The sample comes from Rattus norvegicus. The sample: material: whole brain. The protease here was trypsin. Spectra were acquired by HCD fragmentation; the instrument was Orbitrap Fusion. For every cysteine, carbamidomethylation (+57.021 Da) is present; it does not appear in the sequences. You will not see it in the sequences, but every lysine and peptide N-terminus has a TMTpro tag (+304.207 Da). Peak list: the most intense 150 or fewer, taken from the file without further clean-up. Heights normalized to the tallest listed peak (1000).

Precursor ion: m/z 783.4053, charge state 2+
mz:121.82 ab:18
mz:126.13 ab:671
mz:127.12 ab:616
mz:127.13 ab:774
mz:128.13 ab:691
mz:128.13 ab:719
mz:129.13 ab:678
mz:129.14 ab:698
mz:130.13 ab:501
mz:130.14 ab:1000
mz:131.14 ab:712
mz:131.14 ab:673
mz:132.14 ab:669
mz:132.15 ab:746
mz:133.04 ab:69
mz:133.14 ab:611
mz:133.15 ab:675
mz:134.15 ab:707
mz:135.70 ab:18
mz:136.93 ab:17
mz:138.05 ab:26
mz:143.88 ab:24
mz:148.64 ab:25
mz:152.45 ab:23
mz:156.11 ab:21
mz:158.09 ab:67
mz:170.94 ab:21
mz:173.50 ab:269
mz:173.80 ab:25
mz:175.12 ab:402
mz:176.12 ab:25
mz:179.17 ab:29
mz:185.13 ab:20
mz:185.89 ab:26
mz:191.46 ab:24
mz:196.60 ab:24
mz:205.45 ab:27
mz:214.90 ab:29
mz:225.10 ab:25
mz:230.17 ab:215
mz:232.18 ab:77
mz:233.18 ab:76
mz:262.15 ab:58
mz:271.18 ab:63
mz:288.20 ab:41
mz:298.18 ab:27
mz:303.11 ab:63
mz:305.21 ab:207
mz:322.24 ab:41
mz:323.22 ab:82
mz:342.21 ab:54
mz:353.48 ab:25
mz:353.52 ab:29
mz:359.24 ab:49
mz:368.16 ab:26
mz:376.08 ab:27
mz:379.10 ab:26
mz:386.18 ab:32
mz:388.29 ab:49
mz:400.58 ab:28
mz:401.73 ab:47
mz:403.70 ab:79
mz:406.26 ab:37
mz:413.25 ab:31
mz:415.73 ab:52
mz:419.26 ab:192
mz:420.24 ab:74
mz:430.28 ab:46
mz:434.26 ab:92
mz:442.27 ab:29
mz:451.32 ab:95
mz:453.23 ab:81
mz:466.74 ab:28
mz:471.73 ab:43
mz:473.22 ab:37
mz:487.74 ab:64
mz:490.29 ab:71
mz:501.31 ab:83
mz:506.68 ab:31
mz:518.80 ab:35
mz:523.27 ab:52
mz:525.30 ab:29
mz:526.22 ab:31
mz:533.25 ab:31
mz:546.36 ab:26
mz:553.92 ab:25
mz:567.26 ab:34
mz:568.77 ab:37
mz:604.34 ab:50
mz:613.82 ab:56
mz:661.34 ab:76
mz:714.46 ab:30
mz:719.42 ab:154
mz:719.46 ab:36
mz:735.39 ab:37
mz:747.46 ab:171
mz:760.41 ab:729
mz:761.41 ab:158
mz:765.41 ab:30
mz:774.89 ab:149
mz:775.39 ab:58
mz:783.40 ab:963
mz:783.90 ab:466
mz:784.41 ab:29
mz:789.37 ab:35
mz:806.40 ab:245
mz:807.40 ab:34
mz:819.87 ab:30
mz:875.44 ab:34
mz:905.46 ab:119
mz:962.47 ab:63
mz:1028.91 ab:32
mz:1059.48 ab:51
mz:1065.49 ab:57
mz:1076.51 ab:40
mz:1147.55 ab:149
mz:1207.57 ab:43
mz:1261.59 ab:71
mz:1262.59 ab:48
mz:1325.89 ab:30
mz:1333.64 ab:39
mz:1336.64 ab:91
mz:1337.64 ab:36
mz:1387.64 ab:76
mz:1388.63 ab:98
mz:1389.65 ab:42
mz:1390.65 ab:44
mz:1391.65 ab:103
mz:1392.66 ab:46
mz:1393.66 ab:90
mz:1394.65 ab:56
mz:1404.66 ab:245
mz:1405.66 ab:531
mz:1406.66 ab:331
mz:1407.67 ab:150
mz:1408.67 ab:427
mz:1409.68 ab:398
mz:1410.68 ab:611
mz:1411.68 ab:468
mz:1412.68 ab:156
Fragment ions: y1 at 175.12; y2 at 288.20; y3 at 359.24; y4 at 430.28; y5 at 501.31; y6 at 661.34; y7 at 760.41; y8 at 875.44; y9 at 962.47; y10 at 1076.51; y11 at 1147.55; b1 at 419.26; b2 at 490.29; b3 at 604.34; b5 at 806.40; b6 at 905.46; b7 at 1065.49; b9 at 1207.57; y1-NH3 at 158.09; y2-NH3 at 271.18; y3-NH3 at 342.21; y4-NH3 at 413.25; y10-NH3 at 1059.48; b5-NH3 at 789.37; b10-NH3 at 1261.59; precursor-NH3^2+ at 774.89; precursor^2+ at 783.40; int. CAA at 303.11; imm. C(cam) at 133.04; intact tag at 305.21; reporter ion at 126.13; reporter ion at 127.12; reporter ion at 127.13; reporter ion at 128.13; reporter ion at 128.13; reporter ion at 129.13; reporter ion at 129.14; reporter ion at 130.13; reporter ion at 130.14; reporter ion at 131.14; reporter ion at 131.14; reporter ion at 132.14; reporter ion at 132.15; reporter ion at 133.14; reporter ion at 133.15; reporter ion at 134.15; y1 M+1 at 176.12; y7 M+1 at 761.41; precursor-NH3^2+ M+1 at 775.39; precursor^2+ M+1 at 783.90; precursor^2+ M+2 at 784.41; b5 M+1 at 807.40; b10-NH3 M+1 at 1262.59
Candidate: NANSDVCAAALR (prob. 99%)
Monoisotopic mass: 1564.7952 Da | Precursor error: +0.5 ppm | Organism: Rattus norvegicus | Stretches of unproven order: none